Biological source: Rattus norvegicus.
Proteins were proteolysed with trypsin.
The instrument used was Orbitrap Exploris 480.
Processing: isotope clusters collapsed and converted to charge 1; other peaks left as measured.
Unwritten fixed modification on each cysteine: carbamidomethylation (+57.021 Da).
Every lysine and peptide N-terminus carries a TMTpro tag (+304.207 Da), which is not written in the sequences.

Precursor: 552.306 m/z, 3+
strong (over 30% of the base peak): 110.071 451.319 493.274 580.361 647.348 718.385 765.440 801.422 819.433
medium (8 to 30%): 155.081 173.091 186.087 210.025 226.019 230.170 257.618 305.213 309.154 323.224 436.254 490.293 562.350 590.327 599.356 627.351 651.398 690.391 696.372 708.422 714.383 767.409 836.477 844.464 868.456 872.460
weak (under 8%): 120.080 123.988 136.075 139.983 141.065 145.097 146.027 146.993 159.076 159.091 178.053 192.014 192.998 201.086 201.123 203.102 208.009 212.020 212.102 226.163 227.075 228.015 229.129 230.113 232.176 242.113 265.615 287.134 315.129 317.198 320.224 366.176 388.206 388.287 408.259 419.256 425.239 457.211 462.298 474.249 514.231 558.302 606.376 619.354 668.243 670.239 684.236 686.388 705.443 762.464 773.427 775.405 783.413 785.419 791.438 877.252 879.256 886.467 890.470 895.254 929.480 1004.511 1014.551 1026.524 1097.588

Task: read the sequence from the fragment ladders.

The neutral mass calculated from the precursor m/z 552.306 and charge 3+ is 1653.896 Da.

Starting from water plus a proton (19.018), the y series reads from the C-terminus:
y1 451.319: +432.301 = K(+304.21)
y2 580.361: +129.042 = E
y3 651.398: +71.037 = A
y4 708.422: +57.024 = G
y5 765.440: +57.018 = G
y6 836.477: +71.037 = A
Step from the last y ion to MH+: 818.43 = an unread stretch

Starting from a proton (1.007), the b series reads from the N-terminus:
b1 436.254: +435.247 = M with the terminal +304.21
b2 493.274: +57.020 = G
b3 590.327: +97.053 = P
b4 647.348: +57.021 = G
b5 718.385: +71.037 = A
b6 819.433: +101.048 = T
b7 890.470: +71.037 = A
b 1004.511: +114.041 = possibly N, or G + G
Delta mass, final b ion to full peptide (MH+ minus water): 632.38 = an unread stretch

It matches MGPGATAGGAEK, which is 1653.901 Da by calculation.

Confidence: 99%
Peak assignments: 451.319 (y1), 226.163 (y1++), 580.361 (y2), 651.398 (y3), 708.422 (y4), 765.440 (y5), 836.477 (y6), 436.254 (b1), 493.274 (b2), 590.327 (b3), 647.348 (b4), 718.385 (b5), 819.433 (b6), 890.470 (b7), 1004.511 (b9), 562.350 (y2-H2O), 317.198 (y3-H2O++), 801.422 (b6-H2O), 872.460 (b7-H2O), 929.480 (b8-H2O), 408.259 (a1), 619.354 (a4), 690.391 (a5), 791.438 (a6), 145.097 (internal AT-CO), 155.081 (internal GP), 173.091 (internal AT), 186.087 (internal AGG), 201.086 (internal AE), 212.102 (internal GPG), 230.113 (internal GAT), 287.134 (internal TAGG), 315.129 (internal GGAE), 305.213 (whole tag)